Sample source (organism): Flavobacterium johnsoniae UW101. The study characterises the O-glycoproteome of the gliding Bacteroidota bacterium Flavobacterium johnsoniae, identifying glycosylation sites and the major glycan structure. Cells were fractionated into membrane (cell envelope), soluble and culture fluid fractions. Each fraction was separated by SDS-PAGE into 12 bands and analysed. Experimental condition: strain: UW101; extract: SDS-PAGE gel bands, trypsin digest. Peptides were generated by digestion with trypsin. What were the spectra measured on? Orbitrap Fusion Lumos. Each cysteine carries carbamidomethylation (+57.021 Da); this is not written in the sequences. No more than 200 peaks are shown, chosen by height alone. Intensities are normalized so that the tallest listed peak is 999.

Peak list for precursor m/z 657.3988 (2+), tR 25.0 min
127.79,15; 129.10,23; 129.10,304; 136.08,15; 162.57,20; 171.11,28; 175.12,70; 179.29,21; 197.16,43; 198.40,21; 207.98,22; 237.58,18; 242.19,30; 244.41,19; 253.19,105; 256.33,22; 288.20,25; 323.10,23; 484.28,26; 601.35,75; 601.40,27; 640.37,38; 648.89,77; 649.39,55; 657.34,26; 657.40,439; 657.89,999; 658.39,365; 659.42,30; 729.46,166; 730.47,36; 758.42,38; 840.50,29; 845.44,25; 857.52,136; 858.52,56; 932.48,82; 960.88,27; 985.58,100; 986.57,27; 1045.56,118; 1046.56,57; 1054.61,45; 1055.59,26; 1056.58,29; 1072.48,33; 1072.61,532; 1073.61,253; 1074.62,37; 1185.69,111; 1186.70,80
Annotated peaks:
  175.12 y1+ +R
  288.20 y2+ +L
  601.40 y5+ +TLV
  729.46 y7+ +AG
  857.52 y8+ +Q
  985.58 y9+ +Q
  1072.61 y10+ +S
  1185.69 y11+ +I
  242.19 b2+ +KI
  840.50 y8-NH3+
  484.28 y9-H2O++
  1055.59 y10-NH3+
  648.89 parent-NH3++
  657.40 parent++
  649.39 parent-NH3++ M+1
  730.47 y7+ M+1
  858.52 y8+ M+1
  986.57 y9+ M+1
  1073.61 y10+ M+1
  1074.62 y10+ M+2
  1186.70 y11+ M+1
Candidate peptides:
  KISQQAGTLVLR [99%]
Modified residues: none
Elemental formula: C57H104N18O17
Cleavages seen: 8 of 11
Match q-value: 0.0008
Protein: VWFA domain-containing protein (Fjoh_2058, A5FI82)
Precursor neutral mass: 1312.783 Da
Peptide ends: one end was not made by the enzyme
Stretches of unproven order: A6-G7, T8-V10